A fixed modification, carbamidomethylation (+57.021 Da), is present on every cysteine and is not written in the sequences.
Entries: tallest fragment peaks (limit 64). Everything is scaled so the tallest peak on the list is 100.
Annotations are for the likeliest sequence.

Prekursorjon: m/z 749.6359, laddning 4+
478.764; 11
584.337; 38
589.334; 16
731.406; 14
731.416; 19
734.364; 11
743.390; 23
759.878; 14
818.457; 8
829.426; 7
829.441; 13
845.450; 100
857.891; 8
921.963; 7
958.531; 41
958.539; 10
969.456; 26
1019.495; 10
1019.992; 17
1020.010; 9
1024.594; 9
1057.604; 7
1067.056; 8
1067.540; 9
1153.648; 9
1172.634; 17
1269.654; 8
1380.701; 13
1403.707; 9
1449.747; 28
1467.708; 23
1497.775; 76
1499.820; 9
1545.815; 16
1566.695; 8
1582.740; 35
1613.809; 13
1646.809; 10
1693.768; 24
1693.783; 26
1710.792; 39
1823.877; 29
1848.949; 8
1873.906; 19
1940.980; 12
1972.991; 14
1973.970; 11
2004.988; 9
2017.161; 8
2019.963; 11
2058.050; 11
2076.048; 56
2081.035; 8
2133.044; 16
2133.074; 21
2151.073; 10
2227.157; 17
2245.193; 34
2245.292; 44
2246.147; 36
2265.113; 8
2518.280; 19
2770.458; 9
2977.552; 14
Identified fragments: 589.334: y5; 1380.701: y12; 1467.708: y13; 734.364: y13++; 1582.740: y14; 1710.792: y15; 1823.877: y16; 1019.495: y18++; 2151.073: y19; 2265.113: y20; 584.337: b6; 731.406: b7; 845.450: b8; 958.539: b9; 1057.604: b10; 1172.634: b11; 1403.707: y13-CH4SO; 1646.809: y15-CH4SO; 1693.768: y15-NH3; 1973.970: y18-CH4SO; 2019.963: y18-H2O; 2133.044: y19-H2O; 1067.540: y19-NH3++; 1019.992: y18++ M+1
Possible sequences:
* KGDVLAFNIVN[Deamidated]IQDSSSNKDM[Oxidation]ITNNLK, probability 0.80
* KGDVLAFNIVNIQDSSSNKDM[Oxidation]ITNNLK as its M+1 isotope, probability 0.05
The extra dalton could be deamidation or an isotope peak.
From protein: Uncharacterized protein (D1632_15940, A0A3M7LA08)
Residues: 131-157
Species: Chryseobacterium nematophagum

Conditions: The material is from Chryseobacterium nematophagum. The sample: material: culture supernatant (secreted proteins); genotype: wild type; time: overnight culture; extract: TCA precipitation. The proteins were cleaved with trypsin. Analysis was carried out on timsTOF HT.